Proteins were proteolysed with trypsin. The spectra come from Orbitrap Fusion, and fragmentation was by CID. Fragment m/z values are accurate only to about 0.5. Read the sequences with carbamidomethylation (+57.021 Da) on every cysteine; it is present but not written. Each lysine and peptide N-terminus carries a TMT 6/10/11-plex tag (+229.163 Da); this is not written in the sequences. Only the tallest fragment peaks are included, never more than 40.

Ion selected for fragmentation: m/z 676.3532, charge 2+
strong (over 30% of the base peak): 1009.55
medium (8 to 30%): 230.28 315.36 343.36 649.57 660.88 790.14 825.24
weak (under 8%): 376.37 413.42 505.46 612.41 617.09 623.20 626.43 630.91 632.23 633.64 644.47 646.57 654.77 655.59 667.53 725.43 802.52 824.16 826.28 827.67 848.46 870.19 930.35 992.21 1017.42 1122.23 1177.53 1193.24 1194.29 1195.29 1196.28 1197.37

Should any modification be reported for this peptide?
No, there is none to report.

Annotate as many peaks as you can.
825.24 [y6]; 413.42 [y6^2]; 1009.55 [y8 +PS]; 505.46 [y8^2]; 343.36 [b1 +L]; 802.52 [b5]; 1017.42 [b7 +QS]; 1177.53 [b8 +C]; 315.36 [a1]; 667.53 [precursor-H2O^2]; 826.28 [y6 M+1]

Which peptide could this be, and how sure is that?
LPSFQQSCR
Match confidence: 0.99

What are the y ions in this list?
y6 and y8.

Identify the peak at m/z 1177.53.
Identity of m/z 1177.53: b8 - the first 8 residues (LPSFQQSC), charge 1+.

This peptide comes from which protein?
Conserved oligomeric Golgi complex subunit 8 (COG8, Q96MW5), residues 118 to 126.

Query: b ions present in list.
b1, b5, b7 and b8.